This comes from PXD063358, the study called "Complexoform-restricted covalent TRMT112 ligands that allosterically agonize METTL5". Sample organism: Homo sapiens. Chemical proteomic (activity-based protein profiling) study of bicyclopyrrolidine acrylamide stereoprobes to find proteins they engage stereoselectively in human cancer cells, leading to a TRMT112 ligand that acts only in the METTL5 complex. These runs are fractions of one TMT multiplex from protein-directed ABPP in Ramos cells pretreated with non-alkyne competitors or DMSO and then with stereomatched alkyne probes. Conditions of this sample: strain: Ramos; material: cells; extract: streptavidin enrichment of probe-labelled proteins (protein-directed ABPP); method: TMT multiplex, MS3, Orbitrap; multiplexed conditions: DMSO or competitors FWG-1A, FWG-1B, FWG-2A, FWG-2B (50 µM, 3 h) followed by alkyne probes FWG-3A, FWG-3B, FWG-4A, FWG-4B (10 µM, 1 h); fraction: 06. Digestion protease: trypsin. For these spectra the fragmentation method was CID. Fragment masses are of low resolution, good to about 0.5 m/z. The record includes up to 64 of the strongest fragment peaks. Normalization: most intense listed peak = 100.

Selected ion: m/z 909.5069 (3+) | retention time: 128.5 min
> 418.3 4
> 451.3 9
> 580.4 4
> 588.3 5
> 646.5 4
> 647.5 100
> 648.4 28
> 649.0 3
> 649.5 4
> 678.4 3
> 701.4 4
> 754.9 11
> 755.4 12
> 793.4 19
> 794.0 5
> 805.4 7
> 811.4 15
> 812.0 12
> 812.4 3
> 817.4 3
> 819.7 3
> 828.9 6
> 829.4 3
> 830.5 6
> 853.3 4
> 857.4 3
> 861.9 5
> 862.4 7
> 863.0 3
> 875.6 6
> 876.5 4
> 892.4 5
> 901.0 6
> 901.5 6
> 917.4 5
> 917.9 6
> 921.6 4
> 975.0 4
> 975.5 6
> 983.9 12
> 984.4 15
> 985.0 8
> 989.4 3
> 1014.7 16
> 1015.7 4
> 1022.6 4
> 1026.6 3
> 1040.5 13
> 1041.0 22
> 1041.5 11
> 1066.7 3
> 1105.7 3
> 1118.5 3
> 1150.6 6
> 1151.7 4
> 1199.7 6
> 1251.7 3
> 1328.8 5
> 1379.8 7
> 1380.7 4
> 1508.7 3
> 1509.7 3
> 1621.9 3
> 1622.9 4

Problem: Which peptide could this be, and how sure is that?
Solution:
- [TMTpro]-LFLNETQTQEITEDIPVK[TMTpro] (99%)

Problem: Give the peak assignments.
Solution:
* 418.3 = b(1)
* 451.3 = y(1)
* 647.5 = y(3)
* 648.4 = y(3) isotope
* 678.4 = b(3)
* 755.4 = b(10)²⁺
* 811.4 = b(11)²⁺
* 861.9 = b(12)²⁺
* 875.6 = y(5)
* 917.4 = b(13)-H2O²⁺
* 921.6 = b(5)
* 975.0 = b(14)-H2O²⁺
* 984.4 = b(14)²⁺
* 1022.6 = b(6)
* 1041.0 = b(15)²⁺
* 1105.7 = y(7)
* 1150.6 = b(7)
* 1151.7 = b(7) isotope
* 1251.7 = b(8)
* 1379.8 = b(9)
* 1380.7 = b(9) isotope
* 1508.7 = b(10)
* 1509.7 = b(10) isotope
* 1621.9 = b(11)
* 1622.9 = b(11) isotope